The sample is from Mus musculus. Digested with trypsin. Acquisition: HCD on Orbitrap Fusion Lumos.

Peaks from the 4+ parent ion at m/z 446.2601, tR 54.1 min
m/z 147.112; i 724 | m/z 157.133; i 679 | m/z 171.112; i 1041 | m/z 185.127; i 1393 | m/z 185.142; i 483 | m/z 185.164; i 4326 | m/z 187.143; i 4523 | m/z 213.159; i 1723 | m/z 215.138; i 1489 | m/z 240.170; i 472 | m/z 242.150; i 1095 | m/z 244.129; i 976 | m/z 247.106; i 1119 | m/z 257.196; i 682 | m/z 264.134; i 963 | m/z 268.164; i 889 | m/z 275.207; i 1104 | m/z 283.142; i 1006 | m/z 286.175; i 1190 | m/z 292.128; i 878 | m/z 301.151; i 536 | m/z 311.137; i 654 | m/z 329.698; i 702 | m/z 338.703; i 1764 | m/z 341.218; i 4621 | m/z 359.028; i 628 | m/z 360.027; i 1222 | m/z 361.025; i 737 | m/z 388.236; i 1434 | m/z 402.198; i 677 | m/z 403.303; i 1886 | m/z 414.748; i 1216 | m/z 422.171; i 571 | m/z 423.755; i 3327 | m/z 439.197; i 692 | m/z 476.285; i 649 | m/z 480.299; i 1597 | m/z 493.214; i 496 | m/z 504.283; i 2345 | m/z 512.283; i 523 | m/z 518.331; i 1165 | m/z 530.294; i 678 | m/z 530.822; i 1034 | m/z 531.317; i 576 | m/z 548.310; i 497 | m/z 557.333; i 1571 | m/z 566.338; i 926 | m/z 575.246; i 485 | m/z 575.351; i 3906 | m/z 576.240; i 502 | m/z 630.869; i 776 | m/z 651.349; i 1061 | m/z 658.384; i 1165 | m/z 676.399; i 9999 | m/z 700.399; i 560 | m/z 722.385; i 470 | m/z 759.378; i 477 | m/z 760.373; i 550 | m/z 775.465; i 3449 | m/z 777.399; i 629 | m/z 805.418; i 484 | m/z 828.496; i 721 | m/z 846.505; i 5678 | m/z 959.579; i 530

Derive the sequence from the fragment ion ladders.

At charge 4+, a precursor m/z of 446.2601 gives a neutral mass of 1781.011 Da.

y ladder, starting at 19.018 for water plus a proton, read from the C-terminus:
y1 147.112: +128.094 = K
y2 275.207: +128.095 = K
y3 403.303: +128.096 = K
y4 518.331: +115.028 = D
y5 575.351: +57.020 = G
y6 676.399: +101.048 = T
y7 775.465: +99.066 = V
y8 846.505: +71.040 = A
y9 959.579: +113.074 = L/I
Last y ion to whole peptide (MH+): 822.44 = unidentified residues

Take a proton (1.007) as the start and read the b series from the N-terminus:
b2 213.159: +212.152 = a gap consistent with L/I + V
b3 341.218: +128.059 = Q
b4 504.283: +163.065 = Y
b5 651.349: +147.066 = F
b6 722.385: +71.036 = A

From b 722.385, y 959.579 and the neutral mass: 101.06 = T

These singly charged ions give only part of the sequence: <gap 212.152>QYFATLAVTGDKKK. Leu and Ile weigh the same, so both are written L.

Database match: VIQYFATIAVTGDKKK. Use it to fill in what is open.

Gap 212.152 -> VI (212.152)
The peptide's calculated mass is 1781.009 Da.

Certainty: 99%
Identified fragments: 676.399 = y6 | 846.505 = y8 | 341.218 = b3 | 187.143 = int TI-CO | 185.164 = a2 | 575.351 = y5 | 775.465 = y7 | 423.755 = y8²⁺ | 504.283 = b4 | 403.303 = y3 | 338.703 = y6²⁺ | 213.159 = b2 | 480.299 = y9²⁺ | 557.333 = y5-H2O | 215.138 = int TI | 388.236 = y7²⁺ | 185.127 = int IA | 414.748 = y8-H2O²⁺ | 286.175 = int ATI | 518.331 = y4 | 658.384 = y6-H2O | 275.207 = y2 | 242.150 = int IQ | 651.349 = b5 | 171.112 = int AV | 530.822 = y10²⁺ | 283.142 = int YF-CO | 244.129 = int DK | 264.134 = int QY-CO | 566.338 = y11²⁺ | 268.164 = int ATI-H2O | 292.128 = int QY | 630.869 = y12-H2O²⁺ | 147.112 = y1 | 828.496 = y8-H2O | 329.698 = y6-H2O²⁺ | 439.197 = int QYF | 257.196 = y2-H2O | 157.133 = int IA-CO | 402.198 = int TGDK | 311.137 = int YF | 476.285 = a4 | 301.151 = int GDK | 959.579 = y9 | 805.418 = b7-H2O | 722.385 = b6